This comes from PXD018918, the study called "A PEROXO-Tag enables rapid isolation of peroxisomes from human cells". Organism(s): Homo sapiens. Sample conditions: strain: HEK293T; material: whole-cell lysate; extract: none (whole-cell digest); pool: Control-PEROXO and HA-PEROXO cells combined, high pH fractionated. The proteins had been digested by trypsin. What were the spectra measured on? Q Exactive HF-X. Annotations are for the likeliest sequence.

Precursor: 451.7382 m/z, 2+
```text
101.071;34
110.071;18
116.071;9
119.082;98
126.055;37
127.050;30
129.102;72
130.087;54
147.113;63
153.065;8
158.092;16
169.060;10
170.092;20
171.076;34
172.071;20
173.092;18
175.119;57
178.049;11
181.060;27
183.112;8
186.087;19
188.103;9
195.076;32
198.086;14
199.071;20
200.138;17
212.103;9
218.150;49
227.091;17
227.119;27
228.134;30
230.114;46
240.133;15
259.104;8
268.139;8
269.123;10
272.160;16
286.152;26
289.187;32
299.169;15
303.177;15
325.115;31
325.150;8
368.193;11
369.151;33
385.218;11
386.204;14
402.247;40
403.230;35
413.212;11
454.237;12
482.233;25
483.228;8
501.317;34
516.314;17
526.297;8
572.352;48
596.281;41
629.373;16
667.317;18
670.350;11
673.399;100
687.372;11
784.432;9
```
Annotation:
147.113  y1
218.150  y2
289.187  y3
403.230  y4
516.314  y5
687.372  y7
129.102  y1-H2O
130.087  y1-NH3
200.138  y2-H2O
272.160  y3-NH3
385.218  y4-H2O
386.204  y4-NH3
670.350  y7-NH3
198.086  b2-H2O
199.071  b2-NH3
369.151  b4-H2O
482.233  b5-H2O
596.281  b6-H2O
667.317  b7-H2O
101.071  a1
188.103  a2
259.104  internal-SGN
299.169  internal-INA
413.212  internal-NINA
Sequences that fit:
- QSGNINAAK (confidence 0.99)
Calculated mass: 901.4617 Da; Error: +0.1 ppm; Intensity explained: 39%; Bond coverage: 6 of 8; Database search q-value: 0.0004; Termini: one end was not made by the enzyme; Residues the ladder does not order: Q1-S2, G3-N4